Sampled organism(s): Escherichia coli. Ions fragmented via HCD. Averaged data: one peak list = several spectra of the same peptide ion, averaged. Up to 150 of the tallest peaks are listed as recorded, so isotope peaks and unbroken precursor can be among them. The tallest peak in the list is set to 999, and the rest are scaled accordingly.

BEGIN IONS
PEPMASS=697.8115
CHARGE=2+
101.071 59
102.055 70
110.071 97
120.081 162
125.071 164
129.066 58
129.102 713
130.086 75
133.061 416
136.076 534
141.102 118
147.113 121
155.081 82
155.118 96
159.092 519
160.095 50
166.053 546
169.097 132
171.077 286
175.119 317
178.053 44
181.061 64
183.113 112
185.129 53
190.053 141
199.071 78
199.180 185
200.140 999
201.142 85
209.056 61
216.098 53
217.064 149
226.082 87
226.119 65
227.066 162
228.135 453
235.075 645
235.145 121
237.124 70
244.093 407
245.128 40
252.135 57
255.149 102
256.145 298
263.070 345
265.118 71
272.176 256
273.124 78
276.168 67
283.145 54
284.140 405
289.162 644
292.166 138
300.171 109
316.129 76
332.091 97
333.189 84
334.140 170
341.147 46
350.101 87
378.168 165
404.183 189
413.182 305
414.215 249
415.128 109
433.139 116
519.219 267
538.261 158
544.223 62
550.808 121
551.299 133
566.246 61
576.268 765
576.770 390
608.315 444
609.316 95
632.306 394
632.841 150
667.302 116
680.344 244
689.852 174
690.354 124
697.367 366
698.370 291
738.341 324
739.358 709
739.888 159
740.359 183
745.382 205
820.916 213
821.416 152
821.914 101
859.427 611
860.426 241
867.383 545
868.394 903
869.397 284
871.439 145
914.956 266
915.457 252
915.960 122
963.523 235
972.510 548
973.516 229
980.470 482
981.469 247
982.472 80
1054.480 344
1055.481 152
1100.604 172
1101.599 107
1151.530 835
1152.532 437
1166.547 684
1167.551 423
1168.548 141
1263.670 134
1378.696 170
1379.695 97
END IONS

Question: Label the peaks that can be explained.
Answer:
868.394  y8
1151.530  y10
576.268  y10²⁺
739.358  y7
159.092  W immonium
608.315  y6
1152.532  y10 isotope
244.093  b2
576.770  y10²⁺ isotope
1054.480  y9
175.119  y1
413.182  internal-PWE
869.397  y8 isotope
740.359  y7 isotope
227.066  b2-NH3
120.081  F immonium
1055.481  y9 isotope
551.299  y5
609.316  y6 isotope
226.082  b2-H2O
333.189  y3
102.055  E immonium
544.223  internal-PWEM
101.071  Q immonium
216.098  a2
160.095  W immonium isotope
341.147  b3
245.128  y2-NH3

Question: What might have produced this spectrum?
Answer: DQPWEMGFAASR
P(correct): 99%

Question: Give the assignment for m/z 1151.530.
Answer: m/z 1151.530: y10, the last 10 residues (PWEMGFAASR), charge 1+.

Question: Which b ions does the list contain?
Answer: b2 and b3.

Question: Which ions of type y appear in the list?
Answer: y1, y3, y5, y6, y7, y8, y9 and y10.